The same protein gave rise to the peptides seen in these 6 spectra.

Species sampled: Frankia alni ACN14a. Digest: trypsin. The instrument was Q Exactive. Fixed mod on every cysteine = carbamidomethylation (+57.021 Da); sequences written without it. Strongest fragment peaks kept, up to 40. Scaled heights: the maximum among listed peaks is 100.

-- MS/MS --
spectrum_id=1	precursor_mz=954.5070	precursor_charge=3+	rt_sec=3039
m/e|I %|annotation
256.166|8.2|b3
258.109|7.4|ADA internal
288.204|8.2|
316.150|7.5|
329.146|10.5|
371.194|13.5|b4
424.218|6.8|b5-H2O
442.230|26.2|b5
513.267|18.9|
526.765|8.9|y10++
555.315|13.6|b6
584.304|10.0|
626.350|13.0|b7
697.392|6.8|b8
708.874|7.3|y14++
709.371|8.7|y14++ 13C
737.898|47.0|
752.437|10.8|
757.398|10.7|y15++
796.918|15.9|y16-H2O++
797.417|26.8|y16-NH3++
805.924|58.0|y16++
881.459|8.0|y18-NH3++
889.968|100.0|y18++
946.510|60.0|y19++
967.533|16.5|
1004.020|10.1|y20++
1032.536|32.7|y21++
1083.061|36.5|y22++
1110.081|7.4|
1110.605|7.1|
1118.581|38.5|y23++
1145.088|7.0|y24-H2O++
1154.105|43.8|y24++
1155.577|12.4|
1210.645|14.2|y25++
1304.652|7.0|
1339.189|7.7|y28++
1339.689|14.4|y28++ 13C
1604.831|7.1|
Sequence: AIADALAATGDIPAPPPPAVSPNGPRPGDR [good, 90%]

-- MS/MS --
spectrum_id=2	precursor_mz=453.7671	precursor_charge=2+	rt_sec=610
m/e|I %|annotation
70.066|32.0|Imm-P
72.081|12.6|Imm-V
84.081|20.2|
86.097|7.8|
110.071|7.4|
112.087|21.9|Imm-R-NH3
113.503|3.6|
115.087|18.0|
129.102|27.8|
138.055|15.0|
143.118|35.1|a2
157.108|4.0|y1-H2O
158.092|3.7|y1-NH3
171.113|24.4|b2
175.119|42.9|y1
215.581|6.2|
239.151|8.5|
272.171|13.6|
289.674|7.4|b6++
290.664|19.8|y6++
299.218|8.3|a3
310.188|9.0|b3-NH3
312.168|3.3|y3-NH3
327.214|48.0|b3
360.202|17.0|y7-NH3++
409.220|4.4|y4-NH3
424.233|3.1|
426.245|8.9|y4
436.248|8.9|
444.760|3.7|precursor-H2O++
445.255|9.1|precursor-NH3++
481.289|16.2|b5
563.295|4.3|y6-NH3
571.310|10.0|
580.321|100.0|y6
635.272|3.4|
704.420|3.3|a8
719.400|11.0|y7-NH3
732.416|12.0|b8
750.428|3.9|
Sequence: AVRPGPPGR [firm, 99%]

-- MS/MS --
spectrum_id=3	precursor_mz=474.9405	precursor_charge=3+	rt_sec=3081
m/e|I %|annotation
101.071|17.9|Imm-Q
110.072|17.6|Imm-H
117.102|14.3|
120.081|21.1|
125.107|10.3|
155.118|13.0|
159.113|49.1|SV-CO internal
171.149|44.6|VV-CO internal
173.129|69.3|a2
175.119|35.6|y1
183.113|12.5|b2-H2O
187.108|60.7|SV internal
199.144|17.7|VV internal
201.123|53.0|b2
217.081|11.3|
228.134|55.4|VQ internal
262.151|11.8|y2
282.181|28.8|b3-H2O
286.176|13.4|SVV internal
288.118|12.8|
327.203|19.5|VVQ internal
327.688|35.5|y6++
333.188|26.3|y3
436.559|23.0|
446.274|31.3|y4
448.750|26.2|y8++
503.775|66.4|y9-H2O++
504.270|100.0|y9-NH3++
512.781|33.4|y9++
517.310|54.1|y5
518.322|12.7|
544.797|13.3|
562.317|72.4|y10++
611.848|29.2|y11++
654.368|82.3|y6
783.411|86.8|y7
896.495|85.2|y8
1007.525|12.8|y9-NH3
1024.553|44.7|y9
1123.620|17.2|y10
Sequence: LSVVQLEHALASR [firm, 99%]

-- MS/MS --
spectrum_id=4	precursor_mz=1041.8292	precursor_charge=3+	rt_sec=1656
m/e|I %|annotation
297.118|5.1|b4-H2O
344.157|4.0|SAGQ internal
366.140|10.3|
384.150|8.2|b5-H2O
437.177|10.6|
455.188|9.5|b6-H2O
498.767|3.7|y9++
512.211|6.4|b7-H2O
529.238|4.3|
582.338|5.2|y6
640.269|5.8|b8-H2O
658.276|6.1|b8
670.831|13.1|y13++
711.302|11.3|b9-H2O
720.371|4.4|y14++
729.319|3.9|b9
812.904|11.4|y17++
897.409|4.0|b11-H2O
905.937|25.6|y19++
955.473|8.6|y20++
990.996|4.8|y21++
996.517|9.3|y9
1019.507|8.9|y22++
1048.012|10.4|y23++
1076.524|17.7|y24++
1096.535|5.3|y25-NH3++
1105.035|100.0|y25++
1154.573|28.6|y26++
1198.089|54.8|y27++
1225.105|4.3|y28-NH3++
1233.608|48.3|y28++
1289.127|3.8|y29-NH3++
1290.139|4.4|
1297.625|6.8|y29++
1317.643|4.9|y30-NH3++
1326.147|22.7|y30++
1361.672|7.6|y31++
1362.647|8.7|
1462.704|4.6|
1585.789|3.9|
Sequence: EAGGSAGQASVGGGGAVGEGGAVGATDEERPAPAAR [firm, 99%]

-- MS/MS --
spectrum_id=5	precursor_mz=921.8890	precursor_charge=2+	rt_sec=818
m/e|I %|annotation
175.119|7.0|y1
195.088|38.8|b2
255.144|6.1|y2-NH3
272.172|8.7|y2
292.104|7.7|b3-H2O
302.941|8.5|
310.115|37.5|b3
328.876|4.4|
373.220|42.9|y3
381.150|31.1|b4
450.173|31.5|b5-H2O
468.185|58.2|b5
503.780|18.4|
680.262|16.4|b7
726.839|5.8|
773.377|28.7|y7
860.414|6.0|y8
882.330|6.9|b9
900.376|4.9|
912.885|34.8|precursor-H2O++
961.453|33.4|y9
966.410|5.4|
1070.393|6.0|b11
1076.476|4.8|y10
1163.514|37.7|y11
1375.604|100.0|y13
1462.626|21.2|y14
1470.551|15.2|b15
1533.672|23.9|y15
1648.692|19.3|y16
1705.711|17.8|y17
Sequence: HGDASPDSDTSPSTDTPR [firm, 99%]

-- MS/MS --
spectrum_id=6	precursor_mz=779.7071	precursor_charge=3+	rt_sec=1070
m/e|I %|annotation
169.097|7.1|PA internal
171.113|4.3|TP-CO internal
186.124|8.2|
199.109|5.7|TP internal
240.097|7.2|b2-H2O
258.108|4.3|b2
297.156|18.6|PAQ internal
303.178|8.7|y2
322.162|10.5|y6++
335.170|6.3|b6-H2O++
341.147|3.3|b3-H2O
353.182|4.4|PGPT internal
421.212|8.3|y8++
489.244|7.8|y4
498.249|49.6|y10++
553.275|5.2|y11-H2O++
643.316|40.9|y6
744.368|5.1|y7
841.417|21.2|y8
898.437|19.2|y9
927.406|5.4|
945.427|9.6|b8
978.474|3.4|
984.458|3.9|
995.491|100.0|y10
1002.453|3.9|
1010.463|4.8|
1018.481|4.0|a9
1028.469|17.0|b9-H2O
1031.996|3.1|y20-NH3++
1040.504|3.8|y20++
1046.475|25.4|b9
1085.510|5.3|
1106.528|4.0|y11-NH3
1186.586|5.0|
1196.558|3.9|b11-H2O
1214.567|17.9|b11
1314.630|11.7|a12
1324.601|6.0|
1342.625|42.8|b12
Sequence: EQTATREETPAQPGPTPGGEQR [firm, 99%]

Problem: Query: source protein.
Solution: ANTAR domain-containing protein (FRAAL6040, Q0RD10).

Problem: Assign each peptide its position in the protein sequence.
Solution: AIADALAATGDIPAPPPPAVSPNGPRPGDR (148-177), EAGGSAGQASVGGGGAVGEGGAVGATDEERPAPAAR (180-215), EQTATREETPAQPGPTPGGEQR (219-240), HGDASPDSDTSPSTDTPR (261-278), AVRPGPPGR (367-375), LSVVQLEHALASR (475-487).

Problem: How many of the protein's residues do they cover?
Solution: Covered: 128 of 583 residues = 22%.